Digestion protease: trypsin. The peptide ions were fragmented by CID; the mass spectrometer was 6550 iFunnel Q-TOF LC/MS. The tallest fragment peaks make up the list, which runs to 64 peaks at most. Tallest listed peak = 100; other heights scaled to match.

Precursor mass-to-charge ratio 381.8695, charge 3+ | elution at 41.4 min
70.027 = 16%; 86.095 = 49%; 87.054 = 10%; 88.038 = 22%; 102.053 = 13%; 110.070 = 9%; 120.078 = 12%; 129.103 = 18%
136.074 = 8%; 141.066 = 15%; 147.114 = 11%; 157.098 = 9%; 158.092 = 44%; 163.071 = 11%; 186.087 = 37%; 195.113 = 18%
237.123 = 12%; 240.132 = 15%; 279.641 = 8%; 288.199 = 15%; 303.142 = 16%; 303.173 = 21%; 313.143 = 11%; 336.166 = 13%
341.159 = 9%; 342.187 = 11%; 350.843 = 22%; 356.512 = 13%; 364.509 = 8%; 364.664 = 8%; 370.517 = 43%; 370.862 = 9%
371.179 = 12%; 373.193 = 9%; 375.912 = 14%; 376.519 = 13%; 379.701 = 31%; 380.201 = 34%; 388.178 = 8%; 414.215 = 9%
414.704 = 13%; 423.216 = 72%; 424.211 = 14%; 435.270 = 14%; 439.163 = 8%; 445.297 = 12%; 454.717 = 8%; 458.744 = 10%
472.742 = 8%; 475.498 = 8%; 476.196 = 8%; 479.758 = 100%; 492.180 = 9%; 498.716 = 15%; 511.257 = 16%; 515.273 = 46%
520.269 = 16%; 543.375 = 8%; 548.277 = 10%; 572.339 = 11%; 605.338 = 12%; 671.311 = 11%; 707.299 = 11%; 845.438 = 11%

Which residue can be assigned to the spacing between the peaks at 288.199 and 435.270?
The separation is 147.071, consistent with phenylalanine (F) at residue mass 147.068.

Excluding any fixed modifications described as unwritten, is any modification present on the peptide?
Negative.

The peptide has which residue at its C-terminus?
Residue: arginine (R).

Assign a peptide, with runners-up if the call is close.
NALSGEHFLR, probability 0.99

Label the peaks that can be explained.
86.095 [immonium L/I] | 87.054 [a1] | 110.070 [immonium H] | 120.078 [immonium F] | 158.092 [a2] | 186.087 [b2] | 288.199 [y2] | 342.187 [y5-H2O(2+)] | 379.701 [y6(2+)] | 414.215 [y7-H2O(2+)] | 414.704 [y7-NH3(2+)] | 423.216 [y7(2+)] | 435.270 [y3] | 479.758 [y8(2+)] | 515.273 [y9(2+)]

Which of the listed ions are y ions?
y2, y3, y6, y7, y8 and y9.

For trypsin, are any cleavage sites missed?
None were missed.